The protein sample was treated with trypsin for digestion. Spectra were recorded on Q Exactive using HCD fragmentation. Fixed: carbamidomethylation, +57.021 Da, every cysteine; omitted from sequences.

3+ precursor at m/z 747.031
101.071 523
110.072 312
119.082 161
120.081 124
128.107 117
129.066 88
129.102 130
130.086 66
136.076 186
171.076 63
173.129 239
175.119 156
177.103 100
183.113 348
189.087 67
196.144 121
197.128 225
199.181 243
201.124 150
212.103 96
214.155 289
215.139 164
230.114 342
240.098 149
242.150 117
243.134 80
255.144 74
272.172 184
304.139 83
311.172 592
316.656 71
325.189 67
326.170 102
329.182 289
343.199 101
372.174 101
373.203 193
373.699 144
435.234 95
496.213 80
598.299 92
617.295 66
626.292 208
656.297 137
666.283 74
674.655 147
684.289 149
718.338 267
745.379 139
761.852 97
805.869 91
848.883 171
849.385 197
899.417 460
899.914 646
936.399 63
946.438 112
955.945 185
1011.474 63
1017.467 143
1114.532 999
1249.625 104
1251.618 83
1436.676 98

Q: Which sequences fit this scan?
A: VTQITSSSPSHPANSFYYPR
P(correct): 99%
Other contenders: nothing close

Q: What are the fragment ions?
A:
- 101.071: Imm-Q
- 110.072: Imm-H
- 120.081: Imm-F
- 136.076: Imm-Y
- 171.076: int. TS-H2O
- 173.129: a2
- 175.119: y1
- 183.113: b2-H2O
- 189.087: int. TS
- 197.128: int. IT-H2O
- 201.124: b2
- 212.103: int. TQ-H2O
- 214.155: int. QI-CO
- 215.139: int. IT
- 230.114: int. TQ
- 242.150: int. QI
- 255.144: y2-NH3
- 272.172: y2
- 311.172: b3-H2O
- 325.189: int. TQI-H2O
- 329.182: b3
- 343.199: int. TQI
- 435.234: y3
- 598.299: y4
- 617.295: y10-H2O(2+)
- 626.292: y10(2+)
- 718.338: y12(2+)
- 745.379: y5
- 761.852: y13(2+)
- 848.883: y15(2+)
- 849.385: y15(2+) 13C
- 899.417: y16(2+)
- 899.914: y16(2+) 13C
- 946.438: y7
- 955.945: y17(2+)
- 1011.474: y18-NH3(2+)
- 1017.467: y8
- 1114.532: y9

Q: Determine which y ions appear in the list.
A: y1, y2, y3, y4, y5, y7, y8, y9, y10, y12, y13, y15, y16 and y17.

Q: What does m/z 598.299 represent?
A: For m/z 598.299, the assignment is y4: the last 4 residues (YYPR), charge 1+.

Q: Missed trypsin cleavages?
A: No site was missed.

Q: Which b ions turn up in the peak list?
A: b2 and b3.